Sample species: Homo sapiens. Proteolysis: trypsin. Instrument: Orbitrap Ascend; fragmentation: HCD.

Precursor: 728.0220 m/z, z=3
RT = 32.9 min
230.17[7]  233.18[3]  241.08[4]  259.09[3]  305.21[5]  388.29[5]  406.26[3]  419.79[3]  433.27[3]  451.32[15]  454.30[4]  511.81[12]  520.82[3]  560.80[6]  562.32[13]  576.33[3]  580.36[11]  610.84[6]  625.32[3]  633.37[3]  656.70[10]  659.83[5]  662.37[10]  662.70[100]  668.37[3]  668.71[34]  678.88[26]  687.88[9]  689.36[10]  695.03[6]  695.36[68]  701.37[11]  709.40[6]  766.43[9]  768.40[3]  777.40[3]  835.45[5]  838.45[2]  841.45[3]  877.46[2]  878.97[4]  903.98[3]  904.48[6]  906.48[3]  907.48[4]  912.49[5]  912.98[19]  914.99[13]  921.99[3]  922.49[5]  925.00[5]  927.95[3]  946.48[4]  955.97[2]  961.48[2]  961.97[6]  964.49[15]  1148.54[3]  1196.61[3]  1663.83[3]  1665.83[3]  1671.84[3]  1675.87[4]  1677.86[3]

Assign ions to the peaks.
| m/z | ion |
|---|---|
| 451.32 | y1 |
| 580.36 | y2 |
| 709.40 | y3 |
| 766.43 | y4 |
| 406.26 | b1 |
| 419.79 | b2²⁺ |
| 560.80 | b4²⁺ |
| 625.32 | b5²⁺ |
| 835.45 | y5-H3PO4 |
| 964.49 | y6-H3PO4 |
| 454.30 | b3-H3PO4²⁺ |
| 511.81 | b4-H3PO4²⁺ |
| 576.33 | b5-H3PO4²⁺ |
| 659.83 | b6-H3PO4²⁺ |
| 695.36 | precursor-H3PO4³⁺ |
| 305.21 | cleaved tag |

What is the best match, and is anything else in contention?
{"[TMTpro]-TK[TMTpro]S[Phospho]DES[Phospho]GEEK[TMTpro]": "firm, 98%"}

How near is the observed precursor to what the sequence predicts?
Calculation gives m/z 728.0214, hence an error of +0.8 ppm.